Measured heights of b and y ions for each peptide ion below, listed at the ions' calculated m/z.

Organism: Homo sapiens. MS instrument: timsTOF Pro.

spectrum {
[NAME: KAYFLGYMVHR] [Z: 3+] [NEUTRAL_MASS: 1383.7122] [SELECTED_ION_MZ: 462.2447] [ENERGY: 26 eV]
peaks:
312.18 [52] y2;
312.18 [33] b5^2;
353.18 [14] y5^2;
363.20 [27] b3;
381.69 [44] y6^2;
411.25 [76] y3;
422.22 [13] b7^2;
510.27 [45] b4;
511.77 [11] y8^2;
542.29 [100] y4;
623.36 [27] b5;
680.38 [31] b6;
705.35 [35] y5;
762.37 [75] y6;
843.44 [16] b7;
875.46 [9] y7;
974.48 [17] b8;
1022.52 [19] y8
}

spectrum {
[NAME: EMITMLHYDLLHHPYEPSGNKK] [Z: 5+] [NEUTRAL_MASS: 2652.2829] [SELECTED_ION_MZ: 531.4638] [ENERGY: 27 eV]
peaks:
261.09 [39] b2;
374.17 [64] b3;
389.25 [37] y3;
446.27 [31] y4;
510.26 [69] y9^2;
533.30 [37] y5;
578.79 [50] y10^2;
630.36 [30] y6;
647.32 [100] y11^2;
759.40 [34] y7;
760.40 [19] y13^2;
899.45 [44] y15^2;
967.98 [33] y16^2;
1019.52 [52] y9
}

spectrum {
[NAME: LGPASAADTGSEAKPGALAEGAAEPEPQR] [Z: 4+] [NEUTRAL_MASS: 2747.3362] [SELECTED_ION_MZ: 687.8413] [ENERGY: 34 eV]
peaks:
268.17 [22] b3;
339.20 [29] b4;
400.23 [20] y3;
426.23 [37] b5;
497.27 [15] b6;
529.27 [27] y4;
568.31 [14] b7;
626.33 [100] y5;
683.34 [30] b8;
698.35 [16] y14^2;
755.37 [36] y6;
784.38 [20] b9;
797.91 [21] b18^2;
810.92 [28] y16^2;
826.41 [31] y7;
833.43 [42] b19^2;
841.41 [27] b10;
846.44 [19] y17^2;
926.46 [32] b21^2;
928.44 [17] b11;
954.46 [19] y9;
954.48 [28] y19^2;
961.98 [33] b22^2;
1091.02 [24] y22^2;
1128.52 [30] b13;
1256.61 [21] b14
}

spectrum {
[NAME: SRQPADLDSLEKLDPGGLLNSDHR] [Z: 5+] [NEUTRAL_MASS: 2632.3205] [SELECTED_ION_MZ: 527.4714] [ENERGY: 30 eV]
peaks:
312.18 [64] y2;
372.20 [100] b3;
469.25 [45] b4;
514.24 [42] y4;
540.29 [51] b5;
628.28 [80] y5;
655.32 [60] b6;
741.36 [60] y6;
768.40 [43] b7;
854.45 [45] y7;
911.47 [57] y8;
968.49 [60] y9;
1065.54 [48] y10
}

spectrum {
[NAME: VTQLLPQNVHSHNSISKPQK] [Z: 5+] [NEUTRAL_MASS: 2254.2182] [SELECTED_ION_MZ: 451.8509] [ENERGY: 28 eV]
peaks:
201.12 [100] b2;
294.18 [71] y5^2;
372.22 [69] y3;
442.27 [64] b4;
587.35 [53] y5;
700.44 [47] y6;
802.42 [76] y14^2
}

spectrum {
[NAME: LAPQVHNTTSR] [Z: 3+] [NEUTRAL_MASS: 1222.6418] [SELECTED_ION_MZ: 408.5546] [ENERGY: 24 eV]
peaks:
358.18 [53] y6^2;
363.20 [64] y3;
407.71 [74] y7^2;
464.25 [40] y4;
471.74 [67] y8^2;
520.27 [92] y9^2;
555.79 [96] y10^2;
578.29 [100] y5;
715.35 [85] y6;
814.42 [63] y7;
942.48 [38] y8
}

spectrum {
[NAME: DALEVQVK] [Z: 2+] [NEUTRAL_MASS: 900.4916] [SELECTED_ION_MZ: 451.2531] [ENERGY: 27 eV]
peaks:
246.18 [24] y2;
374.24 [36] y3;
429.20 [30] b4;
473.31 [100] y4;
602.35 [87] y5;
656.33 [19] b6;
715.43 [53] y6
}

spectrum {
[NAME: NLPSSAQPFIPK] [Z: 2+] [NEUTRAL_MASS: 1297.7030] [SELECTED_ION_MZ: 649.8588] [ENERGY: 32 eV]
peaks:
244.17 [24] y2;
325.19 [37] b3;
357.25 [7] y3;
499.25 [16] b5;
504.32 [18] y4;
570.29 [19] b6;
601.37 [100] y5;
698.35 [33] b7;
729.43 [33] y6;
800.47 [34] y7;
887.50 [26] y8;
974.53 [33] y9;
1055.55 [23] b10;
1071.58 [41] y10
}